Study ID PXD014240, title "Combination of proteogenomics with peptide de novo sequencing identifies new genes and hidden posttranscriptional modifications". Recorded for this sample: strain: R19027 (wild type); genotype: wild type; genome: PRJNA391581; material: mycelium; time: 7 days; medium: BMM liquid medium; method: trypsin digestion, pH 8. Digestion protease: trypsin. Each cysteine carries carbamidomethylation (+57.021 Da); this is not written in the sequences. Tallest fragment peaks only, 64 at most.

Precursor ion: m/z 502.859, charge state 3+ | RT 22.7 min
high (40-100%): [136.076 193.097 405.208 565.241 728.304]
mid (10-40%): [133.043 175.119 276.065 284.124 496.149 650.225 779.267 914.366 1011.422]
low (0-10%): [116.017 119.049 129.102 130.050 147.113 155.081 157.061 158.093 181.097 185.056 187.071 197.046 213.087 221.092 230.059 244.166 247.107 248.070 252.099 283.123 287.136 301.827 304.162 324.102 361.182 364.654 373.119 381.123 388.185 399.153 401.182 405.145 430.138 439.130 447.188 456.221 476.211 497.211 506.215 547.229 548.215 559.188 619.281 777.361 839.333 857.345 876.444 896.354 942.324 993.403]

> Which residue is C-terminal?
Arginine, symbol R.

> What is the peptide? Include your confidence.
GYCDPGEYCTER (0.99)

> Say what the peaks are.
133.043 is imm(C(cam)) | 136.076 is imm(Y) | 155.081 is int PG | 158.093 is y1-NH3 | 175.119 is y1 | 187.071 is int GE | 193.097 is a2 | 213.087 is int DP | 221.092 is b2 | 248.070 is int CD-CO | 276.065 is int CD | 283.123 is y4(2+) | 284.124 is int PGE | 287.136 is y2-NH3 | 304.162 is y2 | 324.102 is int YC | 364.654 is y5(2+) | 373.119 is int CDP | 381.123 is b3 | 388.185 is y3-NH3 | 399.153 is int DPGE | 405.208 is y3 | 430.138 is int CDPG | 439.130 is int YCD | 447.188 is int PGEY | 496.149 is b4 | 497.211 is y8-H2O(2+) | 506.215 is y8(2+) | 547.229 is y4-H2O | 548.215 is y4-NH3 | 565.241 is y4 | 650.225 is b6 | 728.304 is y5 | 779.267 is b7 | 839.333 is y6-H2O | 857.345 is y6 | 896.354 is y7-H2O | 914.366 is y7 | 942.324 is b8 | 993.403 is y8-H2O | 1011.422 is y8

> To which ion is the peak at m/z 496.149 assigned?
m/z 496.149 represents b4, namely the first 4 residues (GYCD), charge 1+.

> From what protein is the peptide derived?
Uncharacterized protein (SMACR_03324, A0A8S9A071), residues 70 to 81.

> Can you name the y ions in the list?
y1, y2, y3, y4, y5, y6, y7 and y8.